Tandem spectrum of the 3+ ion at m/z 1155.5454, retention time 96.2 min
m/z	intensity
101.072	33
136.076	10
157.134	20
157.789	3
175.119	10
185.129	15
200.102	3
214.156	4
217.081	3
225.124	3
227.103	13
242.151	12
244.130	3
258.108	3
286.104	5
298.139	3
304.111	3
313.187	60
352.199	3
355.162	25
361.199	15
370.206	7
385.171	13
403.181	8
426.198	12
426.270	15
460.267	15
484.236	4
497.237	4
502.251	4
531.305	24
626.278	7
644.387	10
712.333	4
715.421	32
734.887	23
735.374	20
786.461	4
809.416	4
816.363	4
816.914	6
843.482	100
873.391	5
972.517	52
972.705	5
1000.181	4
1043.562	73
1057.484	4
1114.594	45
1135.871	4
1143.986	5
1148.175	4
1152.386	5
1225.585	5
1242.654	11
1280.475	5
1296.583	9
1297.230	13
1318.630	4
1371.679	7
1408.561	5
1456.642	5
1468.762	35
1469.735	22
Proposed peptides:
1) ALQLQGM(+15.99)YEVHVDSMDYPEQAAEGAALAVWR	0.65
2) ALQLQGMYEVHVDSM(+15.99)DYPEQAAEGAALAVWR	0.35
Protein match: Cytosol aminopeptidase (loopin-1, Q7K2S9)
Residues: 137-167
Precursor neutral mass: 3463.614 Da
Labelled peaks under the best match: imm Q at 101.072, imm Y at 136.076, a2 at 157.134, y1 at 175.119, b2 at 185.129, internal-QA at 200.102, internal-LQ-CO at 214.156, internal-PE at 227.103, internal-LQ at 242.151, internal-EQ at 258.108, b3 at 313.187, internal-PEQ at 355.162, y2 at 361.199, internal-QLQ at 370.206, internal-PEQA at 426.198, b4 at 426.270, y3 at 460.267, internal-PEQAA at 497.237, y4 at 531.305, internal-PEQAAE at 626.278, y5 at 644.387, y6 at 715.421, y14++ at 734.887, y7 at 786.461, y8 at 843.482, y9 at 972.517, y10 at 1043.562, y11 at 1114.594, y12 at 1242.654, y14 at 1468.762

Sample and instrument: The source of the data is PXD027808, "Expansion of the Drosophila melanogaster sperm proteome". The sample was taken from Drosophila melanogaster. Experimental condition: strain: w1118; material: sperm from seminal vesicles; time: 7 days old; medium: cornmeal medium. The peptides result from digestion with trypsin. Instrument: Q Exactive.